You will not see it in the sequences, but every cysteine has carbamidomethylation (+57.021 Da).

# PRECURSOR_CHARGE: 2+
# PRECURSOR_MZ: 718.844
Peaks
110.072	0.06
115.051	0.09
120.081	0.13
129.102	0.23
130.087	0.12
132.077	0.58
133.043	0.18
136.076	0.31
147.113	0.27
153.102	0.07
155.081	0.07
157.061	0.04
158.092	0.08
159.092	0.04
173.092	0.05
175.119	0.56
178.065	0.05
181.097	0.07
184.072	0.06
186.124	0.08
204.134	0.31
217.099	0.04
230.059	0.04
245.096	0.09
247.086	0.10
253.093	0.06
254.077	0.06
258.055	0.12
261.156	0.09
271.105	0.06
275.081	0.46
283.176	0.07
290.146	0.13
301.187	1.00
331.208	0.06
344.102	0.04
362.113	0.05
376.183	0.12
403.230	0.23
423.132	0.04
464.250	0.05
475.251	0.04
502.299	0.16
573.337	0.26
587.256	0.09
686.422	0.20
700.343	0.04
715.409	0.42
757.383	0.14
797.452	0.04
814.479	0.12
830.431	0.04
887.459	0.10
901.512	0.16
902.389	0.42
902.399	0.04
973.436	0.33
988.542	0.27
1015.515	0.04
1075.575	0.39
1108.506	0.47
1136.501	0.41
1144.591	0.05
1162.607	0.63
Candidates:
1. NCSSSSQLAVIDR 0.99
Modifications: only the fixed ones | Elemental formula: C56H97N19O23S | Calculated mass: 1435.6725 Da | Bond coverage: 11 of 12 | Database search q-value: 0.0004 | Precursor neutral mass: 1435.673 Da
Fragment matches: 175.119 = y1, 290.146 = y2, 403.230 = y3, 502.299 = y4, 573.337 = y5, 686.422 = y6, 814.479 = y7, 901.512 = y8, 988.542 = y9, 1075.575 = y10, 1162.607 = y11, 275.081 = b2, 362.113 = b3, 158.092 = y1-NH3, 797.452 = y7-NH3, 1144.591 = y11-H2O, 258.055 = b2-NH3, 344.102 = b3-H2O, 247.086 = a2, 133.043 = imm C(cam)

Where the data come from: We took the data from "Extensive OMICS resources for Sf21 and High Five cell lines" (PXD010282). Species listed for the study: Spodoptera frugiperda and Trichoplusia ni. Experimental condition: strain: Sf21; material: cells; extract: tryptic peptides, high pH reversed-phase prefractionated; method: MaxQuant Andromeda peak list, HCD FTMS. The protease used was trypsin. The peak lists were processed by MaxQuant, which moves fragments of known charge to their 1+ m/z.